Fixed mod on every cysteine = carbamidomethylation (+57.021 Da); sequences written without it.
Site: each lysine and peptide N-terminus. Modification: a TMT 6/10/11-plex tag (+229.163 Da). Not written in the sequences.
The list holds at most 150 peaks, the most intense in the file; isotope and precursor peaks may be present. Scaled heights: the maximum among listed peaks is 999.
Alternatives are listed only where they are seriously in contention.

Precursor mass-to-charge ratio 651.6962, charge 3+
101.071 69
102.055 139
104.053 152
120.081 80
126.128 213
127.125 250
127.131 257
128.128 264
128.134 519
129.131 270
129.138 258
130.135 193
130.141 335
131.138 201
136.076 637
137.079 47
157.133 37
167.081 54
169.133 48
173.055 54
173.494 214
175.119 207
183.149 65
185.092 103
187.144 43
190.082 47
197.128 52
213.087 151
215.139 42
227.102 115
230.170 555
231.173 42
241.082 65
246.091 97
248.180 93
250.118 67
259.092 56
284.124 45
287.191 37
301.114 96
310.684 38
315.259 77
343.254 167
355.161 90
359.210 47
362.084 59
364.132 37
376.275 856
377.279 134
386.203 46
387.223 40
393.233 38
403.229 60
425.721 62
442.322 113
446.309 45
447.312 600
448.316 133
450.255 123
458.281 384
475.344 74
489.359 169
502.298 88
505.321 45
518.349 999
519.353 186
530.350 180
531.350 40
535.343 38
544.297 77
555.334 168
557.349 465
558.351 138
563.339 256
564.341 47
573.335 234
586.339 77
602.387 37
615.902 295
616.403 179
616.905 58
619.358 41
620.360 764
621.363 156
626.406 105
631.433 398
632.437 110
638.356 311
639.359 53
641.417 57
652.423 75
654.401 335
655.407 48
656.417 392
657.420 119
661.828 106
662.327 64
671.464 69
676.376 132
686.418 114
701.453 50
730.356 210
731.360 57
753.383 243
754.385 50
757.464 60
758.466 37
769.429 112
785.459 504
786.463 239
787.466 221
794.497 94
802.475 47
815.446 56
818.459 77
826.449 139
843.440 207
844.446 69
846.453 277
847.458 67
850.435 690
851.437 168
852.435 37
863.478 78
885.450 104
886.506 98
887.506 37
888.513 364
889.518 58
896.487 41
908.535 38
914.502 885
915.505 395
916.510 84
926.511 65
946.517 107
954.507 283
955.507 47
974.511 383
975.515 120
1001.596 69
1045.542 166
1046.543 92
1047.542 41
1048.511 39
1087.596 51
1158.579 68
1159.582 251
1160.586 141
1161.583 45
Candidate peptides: {"LVDVEEMNYLAAK": "confident"}
Theoretical neutral mass: 1952.0694 Da
Mass error: -1.4 ppm
Intensity explained: 52%
Backbone bonds with an ion: 12 of 12
From protein: Long-chain-fatty-acid--CoA ligase (ACSL1, A0A0B8S0C6)
Position in protein: 492-504
Matched peaks:
m/z 376.275: y1+ +K
m/z 447.312: y2+ +A
m/z 518.349: y3+ +A
m/z 631.433: y4+ +L
m/z 794.497: y5+ +Y
m/z 908.535: y6+ +N
m/z 343.254: b1+ +L
m/z 442.322: b2+ +V
m/z 557.349: b3+ +D
m/z 656.417: b4+ +V
m/z 785.459: b5+ +E
m/z 914.502: b6+ +E
m/z 1045.542: b7+ +M
m/z 1159.582: b8+ +N
m/z 896.487: b6-H2O+
m/z 315.259: a1+
m/z 757.464: a5+
m/z 886.506: a6+
m/z 102.055: imm E
m/z 104.053: imm M
m/z 136.076: imm Y
m/z 230.170: whole tag
m/z 126.128: tag reporter
m/z 127.125: tag reporter
m/z 127.131: tag reporter
m/z 128.128: tag reporter
m/z 128.134: tag reporter
m/z 129.131: tag reporter
m/z 129.138: tag reporter
m/z 130.135: tag reporter
m/z 130.141: tag reporter
m/z 131.138: tag reporter
m/z 137.079: imm Y isotope
m/z 231.173: whole tag isotope
m/z 377.279: y1+ isotope
m/z 448.316: y2+ isotope
m/z 519.353: y3+ isotope
m/z 558.351: b3+ isotope
m/z 632.437: y4+ isotope
m/z 657.420: b4+ isotope
m/z 758.466: a5+ isotope
m/z 786.463: b5+ isotope
m/z 787.466: b5+ 2nd isotope
m/z 887.506: a6+ isotope
m/z 915.505: b6+ isotope
m/z 916.510: b6+ 2nd isotope
m/z 1046.543: b7+ isotope
m/z 1047.542: b7+ 2nd isotope
m/z 1160.586: b8+ isotope
m/z 1161.583: b8+ 2nd isotope

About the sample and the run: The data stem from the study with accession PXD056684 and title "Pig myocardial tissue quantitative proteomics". Organism: Sus scrofa domesticus. Recorded for this sample: strain: Large White; material: myocardial tissue. Digestion of the proteins employed trypsin. The spectra come from Orbitrap Fusion, and fragmentation was by HCD.